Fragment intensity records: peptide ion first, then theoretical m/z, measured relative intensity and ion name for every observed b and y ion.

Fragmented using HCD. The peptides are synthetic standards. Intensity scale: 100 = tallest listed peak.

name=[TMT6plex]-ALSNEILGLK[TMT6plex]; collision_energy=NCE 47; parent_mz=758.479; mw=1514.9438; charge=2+
301.207 ... 100 b1
744.409 ... 47 b5
376.276 ... 42 y1
414.291 ... 35 b2
546.381 ... 26 y3
615.366 ... 23 b4
501.323 ... 19 b3
659.465 ... 14 y4
857.493 ... 11 b6
489.360 ... 9 y2
772.549 ... 4 y5
970.577 ... 3 b7
1027.599 ... 3 b8
901.592 ... 1 y6

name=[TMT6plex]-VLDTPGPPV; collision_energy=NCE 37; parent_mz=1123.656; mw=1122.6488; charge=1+
557.350 ... 100 b3
312.192 ... 42 y3
329.239 ... 38 b1
658.397 ... 24 b4
215.139 ... 18 y2
442.323 ... 17 b2
812.472 ... 11 b6
466.266 ... 10 y5
369.213 ... 5 y4
755.450 ... 3 b5
567.314 ... 2 y6
909.524 ... 1 b7

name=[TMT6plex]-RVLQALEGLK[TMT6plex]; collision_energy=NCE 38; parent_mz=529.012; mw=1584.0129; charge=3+
546.381 ... 100 y3
675.424 ... 66 y4
376.276 ... 64 y1
520.327 ... 61 b7^2
399.263 ... 59 b5^2
455.805 ... 46 b6^2
363.745 ... 40 b4^2
548.837 ... 28 b8^2
489.360 ... 20 y2
797.519 ... 16 b5
788.508 ... 14 y5
726.482 ... 10 b4
299.716 ... 8 b3^2
605.379 ... 8 b9^2
859.545 ... 8 y6
193.639 ... 7 b1^2
386.271 ... 7 b1
598.424 ... 7 b3
910.604 ... 6 b6
1039.646 ... 5 b7
1096.668 ... 5 b8
243.174 ... 3 b2^2
245.184 ... 3 y2^2
1209.752 ... 3 b9
485.340 ... 2 b2
987.604 ... 1 y7
1100.688 ... 1 y8

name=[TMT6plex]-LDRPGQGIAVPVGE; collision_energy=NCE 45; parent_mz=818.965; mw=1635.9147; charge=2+
569.333 ... 100 b9^2
533.814 ... 94 b8^2
477.272 ... 83 b7^2
458.281 ... 57 b2
205.082 ... 35 y2
401.203 ... 30 y4
343.254 ... 24 b1
148.060 ... 22 y1
614.382 ... 21 b3
304.150 ... 20 y3
1137.658 ... 20 b9
953.537 ... 18 b7
618.867 ... 11 b10^2
1066.621 ... 10 b8
768.457 ... 6 b5
1236.726 ... 4 b10
1179.648 ... 3 y12
667.393 ... 2 b11^2
896.515 ... 2 b6

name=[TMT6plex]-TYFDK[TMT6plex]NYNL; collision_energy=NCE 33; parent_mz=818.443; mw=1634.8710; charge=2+
752.895 ... 100 b8^2
756.377 ... 92 b4
880.509 ... 69 y5
695.874 ... 60 b7^2
614.342 ... 49 b6^2
331.218 ... 41 b1
494.281 ... 24 b2
557.321 ... 23 b5^2
1305.668 ... 22 y8
1142.604 ... 19 y7
995.536 ... 15 y6
641.350 ... 13 b3
246.145 ... 3 y2

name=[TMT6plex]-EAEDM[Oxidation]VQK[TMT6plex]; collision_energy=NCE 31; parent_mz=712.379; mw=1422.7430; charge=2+
674.319 ... 100 b4
750.438 ... 50 y4
376.276 ... 38 y1
359.213 ... 36 b1
504.334 ... 36 y2
559.292 ... 31 b3
1065.545 ... 12 y7
821.355 ... 11 b5
920.423 ... 10 b6
1048.482 ... 10 b7
865.465 ... 9 y5
430.250 ... 6 b2

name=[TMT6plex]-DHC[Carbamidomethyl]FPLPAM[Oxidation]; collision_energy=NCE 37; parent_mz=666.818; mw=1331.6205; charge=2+
334.143 ... 100 y3
789.355 ... 98 b4
642.287 ... 77 b3
166.053 ... 58 y1
237.090 ... 51 y2
395.181 ... 43 b4^2
482.256 ... 41 b2
886.408 ... 38 b5
999.492 ... 37 b6
345.197 ... 22 b1
443.708 ... 10 b5^2
500.250 ... 7 b6^2
447.227 ... 3 y4
544.280 ... 3 y5
1167.582 ... 1 b8